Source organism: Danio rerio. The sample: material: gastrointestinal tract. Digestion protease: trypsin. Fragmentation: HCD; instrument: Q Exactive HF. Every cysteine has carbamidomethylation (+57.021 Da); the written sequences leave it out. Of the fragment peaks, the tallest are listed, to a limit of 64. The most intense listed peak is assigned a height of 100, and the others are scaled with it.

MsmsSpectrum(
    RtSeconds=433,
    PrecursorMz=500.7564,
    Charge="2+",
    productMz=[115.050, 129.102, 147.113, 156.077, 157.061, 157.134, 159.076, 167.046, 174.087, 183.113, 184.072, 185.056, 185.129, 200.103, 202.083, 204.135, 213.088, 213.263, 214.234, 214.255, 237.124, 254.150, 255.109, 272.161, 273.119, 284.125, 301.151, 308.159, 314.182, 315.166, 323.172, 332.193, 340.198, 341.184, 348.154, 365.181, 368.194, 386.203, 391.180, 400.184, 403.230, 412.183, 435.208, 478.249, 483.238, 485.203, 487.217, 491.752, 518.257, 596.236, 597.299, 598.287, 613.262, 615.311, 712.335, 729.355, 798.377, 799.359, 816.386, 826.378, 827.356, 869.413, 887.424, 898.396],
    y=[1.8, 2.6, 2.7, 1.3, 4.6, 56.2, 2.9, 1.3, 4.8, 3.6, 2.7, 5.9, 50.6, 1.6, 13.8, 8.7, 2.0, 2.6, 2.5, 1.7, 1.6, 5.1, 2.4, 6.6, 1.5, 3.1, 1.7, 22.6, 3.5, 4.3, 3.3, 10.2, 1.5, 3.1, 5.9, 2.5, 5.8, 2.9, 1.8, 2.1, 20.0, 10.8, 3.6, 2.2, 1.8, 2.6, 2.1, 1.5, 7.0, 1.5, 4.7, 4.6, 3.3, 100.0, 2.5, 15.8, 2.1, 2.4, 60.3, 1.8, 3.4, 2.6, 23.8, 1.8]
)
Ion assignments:
y1-18	129.102
y1	147.113
a2	157.134
int. AS	159.076
int. SN-28	174.087
int. SN-18	184.072
b2	185.129
int. AQ	200.103
int. SN	202.083
y2	204.135
int. PD	213.088
b3-18	254.150
int. ASN-18	255.109
b3	272.161
int. ASN	273.119
int. PDA	284.125
y6^2+	308.159
y3-18	314.182
y3-17	315.166
y3	332.193
y7^2+	365.181
b4-18	368.194
b4	386.203
y8-17^2+	400.184
y4	403.230
int. PDAQ	412.183
y9-18^2+	435.208
precursor-18^2+	491.752
y5	518.257
y6-18	597.299
b6	598.287
y6	615.311
y7	729.355
y8-18	798.377
y8-17	799.359
y8	816.386
y9-18	869.413
y9	887.424
Sequence: LASNPDAQGK - 0.99
Modified residues: none
Theoretical neutral mass: 999.4985 Da
Backbone bonds with an ion: 9 of 9
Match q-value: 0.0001
Protein's organism: Danio rerio
Neutral mass: 999.498 Da
Residues the ladder does not order: none